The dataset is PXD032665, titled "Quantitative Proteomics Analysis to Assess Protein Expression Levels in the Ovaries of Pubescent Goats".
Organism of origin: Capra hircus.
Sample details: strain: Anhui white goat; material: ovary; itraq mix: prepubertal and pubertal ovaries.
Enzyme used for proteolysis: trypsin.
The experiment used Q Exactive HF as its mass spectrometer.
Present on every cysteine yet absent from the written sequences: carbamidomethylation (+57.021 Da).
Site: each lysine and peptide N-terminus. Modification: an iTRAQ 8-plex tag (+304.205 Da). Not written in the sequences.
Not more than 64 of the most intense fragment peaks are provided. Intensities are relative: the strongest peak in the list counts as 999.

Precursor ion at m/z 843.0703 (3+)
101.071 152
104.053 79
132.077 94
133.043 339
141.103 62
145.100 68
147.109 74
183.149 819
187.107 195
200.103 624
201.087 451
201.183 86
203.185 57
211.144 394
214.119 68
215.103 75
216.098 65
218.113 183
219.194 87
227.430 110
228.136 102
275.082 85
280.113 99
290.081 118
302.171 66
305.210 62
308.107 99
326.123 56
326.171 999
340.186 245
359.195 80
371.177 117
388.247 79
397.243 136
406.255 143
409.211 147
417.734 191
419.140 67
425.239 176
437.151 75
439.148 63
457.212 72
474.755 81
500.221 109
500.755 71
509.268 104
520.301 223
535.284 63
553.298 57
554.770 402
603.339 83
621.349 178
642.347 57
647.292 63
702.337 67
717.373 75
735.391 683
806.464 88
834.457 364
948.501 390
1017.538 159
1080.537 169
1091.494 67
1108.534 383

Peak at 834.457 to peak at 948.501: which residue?
The spacing comes out at 114.044. That corresponds to asparagine (N), residue mass 114.043.

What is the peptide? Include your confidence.
TNTNVNCPIECFMPLDVQA, confident, 99%

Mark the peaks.
101.071	imm(Q)
104.053	imm(M)
133.043	imm(C(cam))
200.103	y2-H2O
201.087	y2-NH3
218.113	y2
305.210	whole tag
326.171	int PLD
340.186	int PIE
406.255	b1
425.239	int PLDV
439.148	int CFM
457.212	int MPLD
520.301	b2
553.298	int PLDVQ
603.339	b3-H2O
621.349	b3
642.347	y6
717.373	b4-H2O
735.391	b4
806.464	a5
834.457	b5
948.501	b6
1080.537	a7
1091.494	b7-NH3
1108.534	b7

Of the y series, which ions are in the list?
y2 and y6.